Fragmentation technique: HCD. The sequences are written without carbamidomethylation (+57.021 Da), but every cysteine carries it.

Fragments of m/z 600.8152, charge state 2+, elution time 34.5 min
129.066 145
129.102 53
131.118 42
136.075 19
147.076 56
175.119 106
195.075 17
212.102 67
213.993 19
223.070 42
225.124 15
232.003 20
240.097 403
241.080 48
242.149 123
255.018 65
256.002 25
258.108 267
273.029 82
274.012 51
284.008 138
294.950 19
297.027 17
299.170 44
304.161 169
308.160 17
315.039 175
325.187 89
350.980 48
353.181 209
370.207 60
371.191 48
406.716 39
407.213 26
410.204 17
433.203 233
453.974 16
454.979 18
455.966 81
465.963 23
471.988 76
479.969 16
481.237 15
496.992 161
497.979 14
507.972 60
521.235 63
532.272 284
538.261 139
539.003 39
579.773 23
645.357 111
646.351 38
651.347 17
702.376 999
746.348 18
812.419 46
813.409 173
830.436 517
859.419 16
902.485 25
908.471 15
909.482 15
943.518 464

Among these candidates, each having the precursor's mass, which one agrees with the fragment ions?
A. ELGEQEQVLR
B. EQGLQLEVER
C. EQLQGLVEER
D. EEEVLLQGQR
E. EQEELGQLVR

Choose C, EQLQGLVEER.

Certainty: 0.99
Assigned peaks:
- y1, 175.119
- b2-H2O, 240.097
- b2-NH3, 241.080
- internal QL, 242.149
- b2, 258.108
- internal LQG, 299.170
- y2, 304.161
- b3-H2O, 353.181
- internal QLQ, 370.207
- b3, 371.191
- y7-H2O 2+, 406.716
- y7-NH3 2+, 407.213
- y3, 433.203
- b4-H2O, 481.237
- y4, 532.272
- b5-H2O, 538.261
- y5, 645.357
- b6-H2O, 651.347
- y6, 702.376
- y7-H2O, 812.419
- y7-NH3, 813.409
- y7, 830.436
- y8, 943.518